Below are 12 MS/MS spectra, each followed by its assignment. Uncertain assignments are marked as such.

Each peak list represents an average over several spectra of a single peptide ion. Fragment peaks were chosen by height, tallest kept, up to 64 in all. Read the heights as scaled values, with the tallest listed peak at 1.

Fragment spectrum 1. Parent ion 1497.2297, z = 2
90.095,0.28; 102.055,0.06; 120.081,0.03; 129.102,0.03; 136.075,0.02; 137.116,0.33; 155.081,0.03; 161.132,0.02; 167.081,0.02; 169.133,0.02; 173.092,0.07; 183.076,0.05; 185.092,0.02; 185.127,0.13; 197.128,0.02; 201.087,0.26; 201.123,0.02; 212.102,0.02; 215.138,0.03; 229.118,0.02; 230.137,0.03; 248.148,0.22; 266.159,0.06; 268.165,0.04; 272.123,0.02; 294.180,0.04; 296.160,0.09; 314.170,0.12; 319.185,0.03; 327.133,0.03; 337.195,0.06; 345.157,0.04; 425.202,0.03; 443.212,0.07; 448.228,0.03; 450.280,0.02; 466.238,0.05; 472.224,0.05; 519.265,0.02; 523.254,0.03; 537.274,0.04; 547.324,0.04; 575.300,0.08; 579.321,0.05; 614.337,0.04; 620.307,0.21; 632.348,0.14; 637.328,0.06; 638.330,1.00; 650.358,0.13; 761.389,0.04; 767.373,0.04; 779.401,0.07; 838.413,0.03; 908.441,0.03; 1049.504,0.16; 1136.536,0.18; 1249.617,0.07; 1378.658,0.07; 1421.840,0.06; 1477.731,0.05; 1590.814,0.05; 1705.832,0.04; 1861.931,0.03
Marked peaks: 201.09 = b2, 314.17 = b3, 443.21 = b4, 1136.54 = y9-NH3, 183.08 = b2-H2O, 296.16 = b3-H2O, 425.20 = b4-H2O, 102.06 = a1, 173.09 = a2
Best match: EALEK(cam)AEEAGVDLVEISPNAE(cam)PPVC(cam)R(cam) - outside chance or EALEK(cam)AEEAGVDLVE(cam)ISPNAEPPVC(cam)R(cam) - outside chance or EALEK(cam)AEEAGVD(cam)LVEISPNAEPPVC(cam)R(cam) - outside chance or EALEK(cam)AEE(cam)AGVDLVEISPNAEPPVC(cam)R(cam) - outside chance

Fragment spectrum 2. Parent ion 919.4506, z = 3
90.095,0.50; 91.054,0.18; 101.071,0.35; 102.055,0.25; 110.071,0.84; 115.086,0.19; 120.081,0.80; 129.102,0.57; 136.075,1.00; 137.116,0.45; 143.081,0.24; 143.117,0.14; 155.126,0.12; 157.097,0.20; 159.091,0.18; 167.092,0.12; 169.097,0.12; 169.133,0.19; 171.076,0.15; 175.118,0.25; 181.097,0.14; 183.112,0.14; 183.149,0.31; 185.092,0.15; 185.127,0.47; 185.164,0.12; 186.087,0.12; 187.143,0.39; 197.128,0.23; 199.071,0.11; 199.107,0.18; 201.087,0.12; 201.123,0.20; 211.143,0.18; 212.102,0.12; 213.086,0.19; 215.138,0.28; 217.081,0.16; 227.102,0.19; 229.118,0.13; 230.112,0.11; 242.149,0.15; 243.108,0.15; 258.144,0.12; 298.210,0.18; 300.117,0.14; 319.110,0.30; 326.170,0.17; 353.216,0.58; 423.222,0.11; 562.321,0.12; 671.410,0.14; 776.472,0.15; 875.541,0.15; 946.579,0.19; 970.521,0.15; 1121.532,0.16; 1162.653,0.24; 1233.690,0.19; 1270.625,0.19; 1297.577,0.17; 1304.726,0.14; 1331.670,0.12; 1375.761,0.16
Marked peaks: 157.10 = b2, 258.14 = b3, 1297.58 = b13, 129.10 = a2, 102.06 = E immonium, 110.07 = H immonium, 120.08 = F immonium
Best match: GVTPVHFDSANDGVAAASEAVN(deam)LLR(cit)DK(deam) - uncertain or GVTPVHFDSAN(deam)DGVAAASEAVNLLR(cit)DK(deam) - outside chance

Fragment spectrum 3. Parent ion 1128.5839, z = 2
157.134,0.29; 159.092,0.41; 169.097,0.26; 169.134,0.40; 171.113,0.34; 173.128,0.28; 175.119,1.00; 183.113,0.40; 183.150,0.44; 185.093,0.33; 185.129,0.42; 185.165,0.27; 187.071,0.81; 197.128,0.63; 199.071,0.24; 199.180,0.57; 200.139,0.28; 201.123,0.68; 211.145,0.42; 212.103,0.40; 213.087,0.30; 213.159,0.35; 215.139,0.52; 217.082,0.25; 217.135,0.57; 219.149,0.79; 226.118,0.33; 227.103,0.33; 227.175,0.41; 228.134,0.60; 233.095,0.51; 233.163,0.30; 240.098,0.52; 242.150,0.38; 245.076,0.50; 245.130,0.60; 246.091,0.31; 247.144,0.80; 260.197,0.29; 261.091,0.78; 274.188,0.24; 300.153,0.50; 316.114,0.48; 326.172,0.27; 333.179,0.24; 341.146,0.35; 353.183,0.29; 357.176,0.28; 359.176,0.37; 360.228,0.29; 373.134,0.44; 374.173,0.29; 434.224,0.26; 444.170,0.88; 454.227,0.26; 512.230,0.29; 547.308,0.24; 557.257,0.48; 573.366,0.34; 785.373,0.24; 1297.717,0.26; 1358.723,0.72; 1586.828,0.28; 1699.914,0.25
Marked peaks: 260.20 = y2, 573.37 = y5, 1358.72 = y13, 1586.83 = y15, 1699.91 = y16, 187.07 = b2, 316.11 = b3, 444.17 = b4, 557.26 = b5, 785.37 = b7
Best match: ADEQILDIGD(me)ASAQELAEILK - favoured or ADEQILDIGDASAQE(me)LAEILK - outside chance

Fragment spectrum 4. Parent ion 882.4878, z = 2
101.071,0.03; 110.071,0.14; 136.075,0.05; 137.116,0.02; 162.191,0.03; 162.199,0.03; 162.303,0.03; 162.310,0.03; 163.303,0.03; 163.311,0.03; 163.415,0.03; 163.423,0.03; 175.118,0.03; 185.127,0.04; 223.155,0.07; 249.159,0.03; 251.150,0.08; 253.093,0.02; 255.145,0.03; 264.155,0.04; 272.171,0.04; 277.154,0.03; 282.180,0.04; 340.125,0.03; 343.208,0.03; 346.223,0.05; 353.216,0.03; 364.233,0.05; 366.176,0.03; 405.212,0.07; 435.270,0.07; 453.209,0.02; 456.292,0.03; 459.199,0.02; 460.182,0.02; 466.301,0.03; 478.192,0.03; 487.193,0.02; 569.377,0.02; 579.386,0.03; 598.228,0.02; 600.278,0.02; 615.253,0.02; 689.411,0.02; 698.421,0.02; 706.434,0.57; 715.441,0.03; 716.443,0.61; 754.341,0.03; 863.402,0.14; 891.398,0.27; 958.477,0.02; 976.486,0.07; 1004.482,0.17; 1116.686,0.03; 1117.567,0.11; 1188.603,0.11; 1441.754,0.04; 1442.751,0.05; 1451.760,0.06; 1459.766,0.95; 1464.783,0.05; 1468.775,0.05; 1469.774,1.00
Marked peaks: 175.12 = y1, 272.17 = y2, 343.21 = y3, 456.29 = y4, 569.38 = y5, 706.43 = y6, 1459.77 = y12, 255.15 = y2-NH3, 689.41 = y6-NH3, 1441.75 = y12-H2O, 1442.75 = y12-NH3, 282.18 = internal IAP, 340.13 = internal SDH, 364.23 = internal HII, 366.18 = internal DHI, 405.21 = internal YIQ, 435.27 = internal HIIA, 453.21 = internal SDHI, 478.19 = internal QFSD, 487.19 = internal FSDH, 101.07 = Q immonium, 110.07 = H immonium, 136.08 = Y immonium
Best match: APK(+8)YIQFSDHIIAPR - secure
Stretches of unproven order: A1-K3, Y4-D9

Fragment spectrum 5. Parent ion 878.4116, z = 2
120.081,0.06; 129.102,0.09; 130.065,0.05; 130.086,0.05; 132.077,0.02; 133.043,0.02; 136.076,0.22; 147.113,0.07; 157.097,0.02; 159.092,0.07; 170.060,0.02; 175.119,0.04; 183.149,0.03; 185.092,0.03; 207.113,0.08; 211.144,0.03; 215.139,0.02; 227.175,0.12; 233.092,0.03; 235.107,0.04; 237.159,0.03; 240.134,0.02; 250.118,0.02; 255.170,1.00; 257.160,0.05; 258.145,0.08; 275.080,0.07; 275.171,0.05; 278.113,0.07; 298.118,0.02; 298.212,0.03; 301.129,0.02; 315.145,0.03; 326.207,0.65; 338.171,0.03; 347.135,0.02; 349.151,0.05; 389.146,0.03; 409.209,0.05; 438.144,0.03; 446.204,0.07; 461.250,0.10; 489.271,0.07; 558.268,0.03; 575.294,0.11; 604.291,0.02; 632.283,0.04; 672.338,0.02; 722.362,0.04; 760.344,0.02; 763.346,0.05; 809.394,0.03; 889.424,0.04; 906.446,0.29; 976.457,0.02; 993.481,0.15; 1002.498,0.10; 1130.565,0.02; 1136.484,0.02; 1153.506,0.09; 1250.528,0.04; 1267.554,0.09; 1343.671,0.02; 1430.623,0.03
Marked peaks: 147.11 = y1, 275.17 = y2, 461.25 = y3, 575.29 = y4, 722.36 = y5, 809.39 = y6, 906.45 = y7, 993.48 = y8, 1153.51 = y9, 1267.55 = y10, 1430.62 = y11, 255.17 = b2, 326.21 = b3, 489.27 = b4, 763.35 = b6, 129.10 = y1-H2O, 130.09 = y1-NH3, 257.16 = y2-H2O, 258.15 = y2-NH3, 558.27 = y4-NH3, 889.42 = y7-NH3, 976.46 = y8-NH3, 1136.48 = y9-NH3, 1250.53 = y10-NH3, 237.16 = b2-H2O, 227.18 = a2, 298.21 = a3, 157.10 = internal SP-CO, 185.09 = internal SP, 207.11 = internal AY-CO, 235.11 = internal AY, 250.12 = internal YN-CO, 275.08 = internal NC(cam), 278.11 = internal YN, 301.13 = internal NW, 315.15 = internal WQ, 349.15 = internal AYN, 438.14 = internal YNC(cam), 446.20 = internal PSFN, 632.28 = internal PSFNW, 760.34 = internal PSFNWQ, 120.08 = F immonium, 133.04 = C(cam) immonium, 136.08 = Y immonium, 159.09 = W immonium
Best match: (fo)-LLAYNC(cam)SPSFNWQK - secure
Stretches of unproven order: L1-L2

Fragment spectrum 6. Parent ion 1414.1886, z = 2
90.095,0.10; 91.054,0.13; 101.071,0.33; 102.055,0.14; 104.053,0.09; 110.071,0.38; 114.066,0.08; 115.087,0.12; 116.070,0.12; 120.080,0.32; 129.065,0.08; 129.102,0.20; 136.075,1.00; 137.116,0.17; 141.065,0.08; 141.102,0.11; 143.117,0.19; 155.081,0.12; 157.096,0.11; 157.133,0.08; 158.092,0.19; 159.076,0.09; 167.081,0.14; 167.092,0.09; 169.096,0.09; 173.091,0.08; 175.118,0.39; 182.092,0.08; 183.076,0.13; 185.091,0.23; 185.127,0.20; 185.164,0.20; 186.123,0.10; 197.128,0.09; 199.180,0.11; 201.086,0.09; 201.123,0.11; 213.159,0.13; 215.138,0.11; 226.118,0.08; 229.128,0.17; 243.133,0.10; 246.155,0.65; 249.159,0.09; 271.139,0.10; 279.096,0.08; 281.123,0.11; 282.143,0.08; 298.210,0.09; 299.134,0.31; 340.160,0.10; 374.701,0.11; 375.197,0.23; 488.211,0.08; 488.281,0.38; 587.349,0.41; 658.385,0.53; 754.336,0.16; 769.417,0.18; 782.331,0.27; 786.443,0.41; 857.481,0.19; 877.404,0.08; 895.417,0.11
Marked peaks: 175.12 = y1, 246.16 = y2, 375.20 = y3, 488.28 = y4, 587.35 = y5, 658.39 = y6, 786.44 = y7, 857.48 = y8, 159.08 = b2, 158.09 = y1-NH3, 229.13 = y2-NH3, 769.42 = y7-NH3, 141.07 = b2-H2O, 782.33 = b7-CH4SO, 895.42 = b8-CH4SO, 141.10 = internal AP-CO, 157.10 = internal PS-CO, 167.08 = internal PS-H2O, 169.10 = internal AP, 173.09 = internal EA-CO, 183.08 = internal EA-H2O, 185.09 = internal PS, 185.16 = internal VI-CO, 201.09 = internal EA, 213.16 = internal VI, 215.14 = internal IE-CO, 243.13 = internal IE, 271.14 = internal AQA, 279.10 = internal YD, 281.12 = internal PSN-H2O, 299.13 = internal PSN, 101.07 = Q immonium, 102.06 = E immonium, 104.05 = M immonium, 120.08 = F immonium, 136.08 = Y immonium
Best match: ASYTM(ox)EFLK(+8)YDEAPSNVAQAVIEAR - probable
Stretches of unproven order: A1-S2, Y3-V17

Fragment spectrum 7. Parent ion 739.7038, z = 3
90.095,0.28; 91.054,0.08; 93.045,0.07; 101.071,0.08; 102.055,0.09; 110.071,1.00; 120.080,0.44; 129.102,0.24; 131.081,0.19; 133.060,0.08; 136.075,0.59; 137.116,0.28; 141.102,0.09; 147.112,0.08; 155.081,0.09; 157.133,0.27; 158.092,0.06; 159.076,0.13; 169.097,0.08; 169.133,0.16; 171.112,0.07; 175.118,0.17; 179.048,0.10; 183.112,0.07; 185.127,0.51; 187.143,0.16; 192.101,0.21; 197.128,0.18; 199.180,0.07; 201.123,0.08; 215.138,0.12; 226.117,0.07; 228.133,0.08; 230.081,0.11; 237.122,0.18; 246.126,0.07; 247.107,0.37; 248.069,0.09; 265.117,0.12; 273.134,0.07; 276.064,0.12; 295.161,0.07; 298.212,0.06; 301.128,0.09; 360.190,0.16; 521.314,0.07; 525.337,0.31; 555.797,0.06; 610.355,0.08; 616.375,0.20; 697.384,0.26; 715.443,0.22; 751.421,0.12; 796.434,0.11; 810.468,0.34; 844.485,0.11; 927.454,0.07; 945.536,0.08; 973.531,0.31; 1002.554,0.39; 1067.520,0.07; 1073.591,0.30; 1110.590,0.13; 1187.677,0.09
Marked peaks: 159.08 = b2, 131.08 = a2, 101.07 = Q immonium, 102.06 = E immonium, 110.07 = H immonium, 136.08 = Y immonium
Best match: SANCLK(cm)AEAIHYIGDLVQR(cm) - uncertain or VLNQFDDAGIVTRHNFEGGK - outside chance

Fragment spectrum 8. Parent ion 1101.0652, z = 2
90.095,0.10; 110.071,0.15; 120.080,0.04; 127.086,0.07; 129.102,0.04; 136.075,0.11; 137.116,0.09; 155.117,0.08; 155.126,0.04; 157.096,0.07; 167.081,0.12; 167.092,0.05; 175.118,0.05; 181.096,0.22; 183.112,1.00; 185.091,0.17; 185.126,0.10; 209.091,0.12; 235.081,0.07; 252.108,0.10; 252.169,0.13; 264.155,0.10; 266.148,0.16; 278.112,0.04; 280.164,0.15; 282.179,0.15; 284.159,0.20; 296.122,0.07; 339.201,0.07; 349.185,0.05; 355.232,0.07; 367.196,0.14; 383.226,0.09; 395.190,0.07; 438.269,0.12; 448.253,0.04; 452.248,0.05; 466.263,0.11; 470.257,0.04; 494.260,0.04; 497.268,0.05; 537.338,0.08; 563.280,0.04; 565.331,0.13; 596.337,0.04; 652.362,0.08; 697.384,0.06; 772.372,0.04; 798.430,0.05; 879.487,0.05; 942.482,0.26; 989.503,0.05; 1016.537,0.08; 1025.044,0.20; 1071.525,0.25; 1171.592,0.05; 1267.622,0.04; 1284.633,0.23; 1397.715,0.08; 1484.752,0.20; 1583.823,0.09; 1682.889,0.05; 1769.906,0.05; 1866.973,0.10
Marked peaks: 989.50 = y9, 157.10 = b1, 652.36 = b6-H2O, 129.10 = a1
Best match: (cam)-VMPSVVSINVEGSTTVNTPR(cam) - outside chance or VM(cam)PSVVSINVEGSTTVNTPR(cam) - outside chance or VMPSVVSINVE(cam)GSTTVNTPR(cam) - outside chance

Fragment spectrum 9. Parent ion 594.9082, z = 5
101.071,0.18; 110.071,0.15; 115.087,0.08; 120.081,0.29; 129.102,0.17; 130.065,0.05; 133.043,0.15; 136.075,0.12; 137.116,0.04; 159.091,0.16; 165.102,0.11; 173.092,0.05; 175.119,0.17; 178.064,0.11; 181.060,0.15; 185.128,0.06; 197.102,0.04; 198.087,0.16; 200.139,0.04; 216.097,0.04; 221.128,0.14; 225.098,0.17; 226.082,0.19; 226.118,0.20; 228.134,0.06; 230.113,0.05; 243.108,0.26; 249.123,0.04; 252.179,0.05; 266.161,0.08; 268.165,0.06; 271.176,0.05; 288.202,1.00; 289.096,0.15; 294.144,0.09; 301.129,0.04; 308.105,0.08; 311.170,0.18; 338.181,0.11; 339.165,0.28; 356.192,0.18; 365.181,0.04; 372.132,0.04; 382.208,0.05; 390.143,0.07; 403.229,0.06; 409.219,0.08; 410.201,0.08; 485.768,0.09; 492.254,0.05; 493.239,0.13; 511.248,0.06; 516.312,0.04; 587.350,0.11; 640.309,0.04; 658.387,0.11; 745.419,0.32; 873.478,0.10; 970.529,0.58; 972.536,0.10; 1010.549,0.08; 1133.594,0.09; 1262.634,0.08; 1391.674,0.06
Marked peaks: 175.12 = y1, 288.20 = y2, 403.23 = y3, 516.31 = y4, 587.35 = y5, 658.39 = y6, 745.42 = y7, 873.48 = y8, 970.53 = y9, 485.77 = y9++, 1133.59 = y10, 1262.63 = y11, 1391.67 = y12, 271.18 = y2-NH3, 230.11 = internal SAA, 101.07 = Q immonium, 136.08 = Y immonium, 159.09 = W immonium
Best match: LMDLSINKNWIDK(+8)EEYPQSAAIDLR - secure
Stretches of unproven order: L1-K13

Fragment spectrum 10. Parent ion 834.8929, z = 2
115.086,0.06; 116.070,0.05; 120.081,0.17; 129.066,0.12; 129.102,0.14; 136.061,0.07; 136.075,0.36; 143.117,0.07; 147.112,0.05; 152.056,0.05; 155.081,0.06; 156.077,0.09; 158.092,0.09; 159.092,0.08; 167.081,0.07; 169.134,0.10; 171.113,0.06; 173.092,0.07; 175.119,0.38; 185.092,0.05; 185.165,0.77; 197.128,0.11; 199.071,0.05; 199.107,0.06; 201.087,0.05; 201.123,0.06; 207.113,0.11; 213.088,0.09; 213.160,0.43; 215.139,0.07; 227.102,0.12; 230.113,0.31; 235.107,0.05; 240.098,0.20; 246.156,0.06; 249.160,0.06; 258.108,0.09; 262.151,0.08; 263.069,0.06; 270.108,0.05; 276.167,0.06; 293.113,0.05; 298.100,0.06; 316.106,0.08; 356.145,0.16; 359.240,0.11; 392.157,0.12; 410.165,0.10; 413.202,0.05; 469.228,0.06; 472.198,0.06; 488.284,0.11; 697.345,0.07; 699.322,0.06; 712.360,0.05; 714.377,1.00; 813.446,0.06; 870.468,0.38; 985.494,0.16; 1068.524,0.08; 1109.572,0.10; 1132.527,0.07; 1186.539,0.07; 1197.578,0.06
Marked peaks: 175.12 = y1, 246.16 = y2, 359.24 = y3, 488.28 = y4, 714.38 = y6, 813.45 = y7, 870.47 = y8, 985.49 = y9, 1132.53 = y10, 213.16 = b2, 158.09 = y1-NH3, 697.35 = y6-NH3, 1068.52 = y10-CH4SO, 1197.58 = y11-CH4SO, 185.17 = a2, 169.13 = internal VP-CO, 197.13 = internal VP, 199.11 = internal PE-CO, 227.10 = internal PE, 263.07 = internal M(ox)D, 356.15 = internal PEE, 469.23 = internal PEEL, 136.08 = Y immonium
Best match: VLY(diox)EM(ox)DGVPEELAR - secure
Stretches of unproven order: V1-L2, Y3-E4, P9-E10

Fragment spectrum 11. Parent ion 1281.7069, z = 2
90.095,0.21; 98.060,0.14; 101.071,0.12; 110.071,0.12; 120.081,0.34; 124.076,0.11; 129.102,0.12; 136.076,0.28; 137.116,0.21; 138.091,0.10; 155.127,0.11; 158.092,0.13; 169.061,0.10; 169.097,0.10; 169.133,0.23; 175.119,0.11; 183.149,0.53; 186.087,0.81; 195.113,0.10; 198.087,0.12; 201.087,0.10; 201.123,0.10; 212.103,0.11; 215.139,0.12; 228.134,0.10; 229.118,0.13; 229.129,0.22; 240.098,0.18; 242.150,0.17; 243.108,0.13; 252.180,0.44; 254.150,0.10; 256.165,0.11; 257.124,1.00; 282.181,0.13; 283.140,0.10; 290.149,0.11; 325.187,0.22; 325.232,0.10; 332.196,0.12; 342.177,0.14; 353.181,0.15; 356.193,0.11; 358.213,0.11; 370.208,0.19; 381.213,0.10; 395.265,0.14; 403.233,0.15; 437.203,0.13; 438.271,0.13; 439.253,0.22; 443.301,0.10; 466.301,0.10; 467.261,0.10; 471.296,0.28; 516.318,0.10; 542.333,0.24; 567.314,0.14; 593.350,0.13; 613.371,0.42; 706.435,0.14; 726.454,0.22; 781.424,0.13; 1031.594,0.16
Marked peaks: 186.09 = b2, 257.12 = b3, 370.21 = b4, 467.26 = b5, 781.42 = y14-H2O++, 169.06 = b2-NH3, 240.10 = b3-NH3, 353.18 = b4-NH3, 158.09 = a2, 229.13 = a3, 256.17 = internal AAL, 282.18 = internal ALP, 342.18 = internal QNV, 356.19 = internal IQN, 395.27 = internal ALPI, 439.25 = internal PVEI, 567.31 = internal PVEIQ, 101.07 = Q immonium, 120.08 = F immonium
Best match: NAALPILF(deam)AALLAEEPVEIQNVPK(deam) - uncertain

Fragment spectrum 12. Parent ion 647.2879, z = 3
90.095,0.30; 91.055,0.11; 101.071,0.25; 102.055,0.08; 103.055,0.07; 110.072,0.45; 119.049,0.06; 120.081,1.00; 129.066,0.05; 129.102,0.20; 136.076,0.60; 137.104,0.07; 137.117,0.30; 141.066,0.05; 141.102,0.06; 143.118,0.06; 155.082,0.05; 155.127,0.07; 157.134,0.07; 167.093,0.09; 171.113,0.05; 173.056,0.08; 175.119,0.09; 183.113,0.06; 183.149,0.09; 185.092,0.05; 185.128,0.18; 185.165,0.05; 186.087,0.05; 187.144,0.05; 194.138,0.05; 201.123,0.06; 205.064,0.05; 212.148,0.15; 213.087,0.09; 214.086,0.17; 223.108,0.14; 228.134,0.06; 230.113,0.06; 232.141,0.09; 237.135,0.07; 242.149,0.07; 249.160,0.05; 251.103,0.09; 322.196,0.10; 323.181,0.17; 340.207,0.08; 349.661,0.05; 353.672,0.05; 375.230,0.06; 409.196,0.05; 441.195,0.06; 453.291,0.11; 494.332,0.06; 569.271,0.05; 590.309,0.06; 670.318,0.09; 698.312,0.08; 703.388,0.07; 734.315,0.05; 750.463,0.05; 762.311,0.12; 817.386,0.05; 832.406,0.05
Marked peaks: 102.06 = y2-NH3++, 101.07 = Q immonium, 120.08 = F immonium, 136.08 = Y immonium
Best match: F(ox)MGR(ox)DEFADGASYLQGK(ox) - uncertain

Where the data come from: Source species: Escherichia coli. Fragmentation | HCD.